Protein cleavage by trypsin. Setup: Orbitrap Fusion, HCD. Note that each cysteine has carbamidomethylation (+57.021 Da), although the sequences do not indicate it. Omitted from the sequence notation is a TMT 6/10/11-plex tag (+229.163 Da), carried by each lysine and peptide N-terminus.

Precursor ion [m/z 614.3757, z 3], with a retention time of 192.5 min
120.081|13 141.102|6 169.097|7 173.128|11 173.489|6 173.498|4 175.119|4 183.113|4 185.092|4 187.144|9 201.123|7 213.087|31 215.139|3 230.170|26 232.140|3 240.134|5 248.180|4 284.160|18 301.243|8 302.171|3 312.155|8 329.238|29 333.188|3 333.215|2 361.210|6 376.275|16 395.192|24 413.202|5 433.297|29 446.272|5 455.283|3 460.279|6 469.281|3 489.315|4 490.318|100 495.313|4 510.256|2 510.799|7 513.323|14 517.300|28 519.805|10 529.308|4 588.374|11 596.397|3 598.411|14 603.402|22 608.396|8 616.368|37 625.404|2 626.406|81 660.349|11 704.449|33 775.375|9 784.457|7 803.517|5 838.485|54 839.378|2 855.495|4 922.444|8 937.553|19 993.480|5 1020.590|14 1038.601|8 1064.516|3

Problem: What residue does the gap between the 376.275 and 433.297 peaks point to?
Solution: Delta = 57.022; match: glycine (G) (residue mass 57.021).

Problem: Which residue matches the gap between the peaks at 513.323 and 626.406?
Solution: Observed 113.083, residue mass 113.084, matched to leucine or isoleucine (L/I).

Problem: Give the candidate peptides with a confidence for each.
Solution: VPSLPDVTVTLGGK
Est. probability: 0.99

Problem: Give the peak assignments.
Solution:
  173.128 internal SL-CO
  183.113 internal SL-H2O
  185.092 internal PS
  187.144 internal TL-CO
  201.123 internal SL
  213.087 internal PD
  215.139 internal TL
  230.170 whole tag
  284.160 internal TVT-H2O
  301.243 a1
  302.171 internal TVT
  312.155 internal PDV
  329.238 b1
  376.275 y1
  413.202 internal SLPD
  433.297 y2
  490.318 y3
  495.313 b3-H2O
  510.256 internal PSLPD
  513.323 b3
  598.411 a4
  603.402 y4
  608.396 b4-H2O
  626.406 b4
  704.449 y5
  803.517 y6
  838.485 b6
  937.553 b7
  1020.590 b8-H2O
  1038.601 b8
Probable co-eluting peptide: MVGVPAAFDMM(+15.99)LTGR, charge 3, m/z 614.31; its peaks: y1 175.119, y2 232.140, y3 333.188, y4 446.272, b2 460.279, b3 517.300, b4 616.368, b6 784.457, y7 839.378, b7 855.495